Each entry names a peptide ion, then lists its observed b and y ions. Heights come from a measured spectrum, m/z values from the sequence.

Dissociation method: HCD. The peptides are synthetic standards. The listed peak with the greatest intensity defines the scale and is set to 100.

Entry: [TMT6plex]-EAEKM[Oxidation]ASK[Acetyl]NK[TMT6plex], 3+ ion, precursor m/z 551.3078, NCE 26
245.663 ... 2 "y2^2"
330.716 ... 17 "y3^2"
344.197 ... 4 "b4^2"
374.232 ... 18 "y4^2"
376.276 ... 30 "y1"
409.750 ... 9 "y5^2"
417.715 ... 11 "b5^2"
453.234 ... 17 "b6^2"
483.268 ... 10 "y6^2"
490.319 ... 100 "y2"
496.750 ... 11 "b7^2"
581.802 ... 12 "b8^2"
638.824 ... 4 "b9^2"
660.424 ... 46 "y3"
687.387 ... 10 "b4"
747.456 ... 47 "y4"
818.493 ... 13 "y5"
834.423 ... 6 "b5"
905.460 ... 5 "b6"
965.529 ... 2 "y6"
992.492 ... 5 "b7"

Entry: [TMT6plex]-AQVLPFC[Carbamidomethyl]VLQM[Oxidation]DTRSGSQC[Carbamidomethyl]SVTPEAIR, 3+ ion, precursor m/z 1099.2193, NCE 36
175.119 ... 29 "y1"
288.203 ... 3 "y2"
301.207 ... 22 "b1"
359.240 ... 18 "y3"
393.229 ... 3 "y7^2"
429.266 ... 42 "b2"
488.283 ... 2 "y4"
528.334 ... 55 "b3"
585.336 ... 16 "y5"
641.418 ... 80 "b4"
686.383 ... 9 "y6"
738.471 ... 2 "b5"
774.383 ... 13 "y14^2"
785.452 ... 6 "y7"
824.907 ... 100 "y15^2"
872.484 ... 6 "y8"
882.421 ... 6 "y16^2"
885.540 ... 8 "b6"
953.000 ... 2 "b14^2"
996.516 ... 2 "b15^2"
1032.514 ... 8 "y9"
1045.570 ... 16 "b7"
1068.543 ... 2 "b17^2"
1144.639 ... 10 "b8"
1160.573 ... 3 "y10"
1247.605 ... 8 "y11"
1257.723 ... 9 "b9"
1304.626 ... 8 "y12"
1305.637 ... 5 "b21^2"
1328.120 ... 8 "y23^2"
1384.662 ... 4 "y24^2"
1385.781 ... 4 "b10"
1391.658 ... 11 "y13"
1561.270 ... 2 "b26^2"
1648.807 ... 5 "y15"

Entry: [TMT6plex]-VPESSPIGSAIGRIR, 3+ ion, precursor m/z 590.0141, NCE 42
175.119 ... 34 "y1"
251.166 ... 2 "y4^2"
288.203 ... 8 "y2"
307.708 ... 3 "y5^2"
329.239 ... 100 "b1"
343.227 ... 3 "y6^2"
386.743 ... 4 "y7^2"
415.254 ... 7 "y8^2"
426.291 ... 2 "b2"
444.304 ... 2 "y3"
471.796 ... 2 "y9^2"
501.326 ... 7 "y4"
520.322 ... 18 "y10^2"
555.334 ... 20 "b3"
563.838 ... 4 "y11^2"
607.354 ... 12 "y12^2"
614.410 ... 5 "y5"
642.366 ... 16 "b4"
671.875 ... 3 "y13^2"
685.447 ... 4 "y6"
720.402 ... 35 "y14^2"
729.398 ... 37 "b5"
740.920 ... 2 "b13^2"
772.479 ... 4 "y7"
797.462 ... 1 "b14^2"
829.500 ... 15 "y8"
942.584 ... 3 "y9"
1039.637 ... 5 "y10"
1213.701 ... 1 "y12"

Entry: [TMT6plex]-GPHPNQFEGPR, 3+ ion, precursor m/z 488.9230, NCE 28
175.119 ... 1 "y1"
261.155 ... 10 "b3^2"
287.192 ... 3 "b1"
329.193 ... 12 "y3"
366.703 ... 12 "b5^2"
384.244 ... 3 "b2"
430.732 ... 9 "b6^2"
458.236 ... 6 "y4"
472.733 ... 100 "y8^2"
504.267 ... 4 "b7^2"
521.303 ... 68 "b3"
568.788 ... 6 "b8^2"
597.299 ... 2 "b9^2"
605.304 ... 8 "y5"
733.363 ... 7 "y6"
847.406 ... 6 "y7"
944.458 ... 4 "y8"